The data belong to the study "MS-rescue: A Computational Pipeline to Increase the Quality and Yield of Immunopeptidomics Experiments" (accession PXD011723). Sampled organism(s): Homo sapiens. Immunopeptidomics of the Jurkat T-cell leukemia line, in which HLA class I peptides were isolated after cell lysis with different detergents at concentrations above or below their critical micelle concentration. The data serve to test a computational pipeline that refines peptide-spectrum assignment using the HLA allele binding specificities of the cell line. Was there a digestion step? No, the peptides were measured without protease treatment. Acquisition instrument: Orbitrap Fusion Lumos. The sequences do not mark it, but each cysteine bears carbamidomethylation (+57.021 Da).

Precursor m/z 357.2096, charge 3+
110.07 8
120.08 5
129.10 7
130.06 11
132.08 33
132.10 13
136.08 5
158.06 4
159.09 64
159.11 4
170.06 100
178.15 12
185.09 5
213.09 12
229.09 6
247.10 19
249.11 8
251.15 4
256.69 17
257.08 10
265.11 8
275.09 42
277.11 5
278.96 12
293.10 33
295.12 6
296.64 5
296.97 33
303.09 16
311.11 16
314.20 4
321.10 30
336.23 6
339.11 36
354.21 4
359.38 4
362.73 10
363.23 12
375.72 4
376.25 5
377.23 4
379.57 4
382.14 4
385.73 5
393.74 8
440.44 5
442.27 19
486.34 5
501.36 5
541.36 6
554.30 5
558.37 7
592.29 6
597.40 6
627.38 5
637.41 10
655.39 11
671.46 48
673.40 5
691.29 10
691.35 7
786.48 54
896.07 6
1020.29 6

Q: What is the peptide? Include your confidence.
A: WPDGKRVVL - secure

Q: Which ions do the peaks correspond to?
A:
132.10,y1
159.09,W immonium
336.23,y6++
393.74,y7++
442.27,y8++
486.34,y4
554.30,int PDGKR
671.46,y6
786.48,y7